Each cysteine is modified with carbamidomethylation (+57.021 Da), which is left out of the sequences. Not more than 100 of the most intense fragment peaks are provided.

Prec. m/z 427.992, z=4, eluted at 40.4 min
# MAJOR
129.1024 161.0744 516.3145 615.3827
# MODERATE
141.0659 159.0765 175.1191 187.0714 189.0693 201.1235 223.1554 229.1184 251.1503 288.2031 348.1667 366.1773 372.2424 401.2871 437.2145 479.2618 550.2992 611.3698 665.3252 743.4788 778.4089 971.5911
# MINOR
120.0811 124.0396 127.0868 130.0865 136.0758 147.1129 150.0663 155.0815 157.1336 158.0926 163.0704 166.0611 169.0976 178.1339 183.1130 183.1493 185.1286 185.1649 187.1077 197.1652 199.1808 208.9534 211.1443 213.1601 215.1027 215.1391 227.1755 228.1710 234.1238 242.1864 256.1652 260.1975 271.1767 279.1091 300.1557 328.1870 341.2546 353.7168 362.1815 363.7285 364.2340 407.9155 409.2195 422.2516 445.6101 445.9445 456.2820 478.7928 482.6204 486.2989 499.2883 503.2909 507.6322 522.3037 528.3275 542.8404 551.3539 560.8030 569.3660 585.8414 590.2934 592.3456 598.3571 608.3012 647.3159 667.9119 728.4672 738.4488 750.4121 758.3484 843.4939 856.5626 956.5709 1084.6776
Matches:
- GMGELHLDIKVDILR	almost certain, 99%
Mods: none | Elemental formula: C75H129N21O22S | Intensity explained: 63% | Cleavages seen: 12 of 14 | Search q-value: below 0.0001 | From protein: Elongation factor G (fusA, B6ENH1) | Taxon: Aliivibrio salmonicida | Neutral mass: 1707.939 Da
Annotation:
  158.0926 y1-NH3
  159.0765 int GE-CO
  161.0744 a2
  175.1191 y1
  187.0714 int GE
  187.1077 int VD-CO
  189.0693 b2
  199.1808 int IL-CO
  201.1235 int LD-CO
  215.1027 int VD
  223.1554 int LH-CO
  227.1755 int IL
  228.1710 int KV
  229.1184 int LD
  242.1864 int IK
  251.1503 int LH
  271.1767 y2-NH3
  288.2031 y2
  300.1557 int GEL
  328.1870 int VDI
  341.2546 int IKV
  363.7285 y6-NH3(2+)
  364.2340 int LHL
  366.1773 int HLD
  372.2424 y6(2+)
  401.2871 y3
  407.9155 y10(3+)
  437.2145 int GELH
  445.6101 y11(3+)
  445.9445 y11(3+) iso1
  456.2820 int DIKV
  479.2618 int LHLD
  486.2989 y8(2+)
  499.2883 y4-NH3
  507.6322 y13(3+)
  516.3145 y4
  542.8404 y9(2+)
  598.3571 y5-NH3
  611.3698 y10(2+)
  615.3827 y5
  667.9119 y11(2+)
  743.4788 y6
  856.5626 y7
  971.5911 y8
  1084.6776 y9

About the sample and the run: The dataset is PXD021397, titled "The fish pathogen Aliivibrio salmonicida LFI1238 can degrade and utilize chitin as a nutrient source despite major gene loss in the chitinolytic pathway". The analysed material came from Aliivibrio salmonicida LFI1238. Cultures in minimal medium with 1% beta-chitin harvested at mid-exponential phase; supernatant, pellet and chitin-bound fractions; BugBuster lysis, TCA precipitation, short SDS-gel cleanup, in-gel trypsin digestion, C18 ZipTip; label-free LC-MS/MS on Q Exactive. The sample: strain: LFI1238; medium: minimal medium with 1% beta-chitin as sole carbon source; time: mid-exponential phase. Proteins were proteolysed with trypsin. Fragment spectra were generated by HCD and measured on Q Exactive.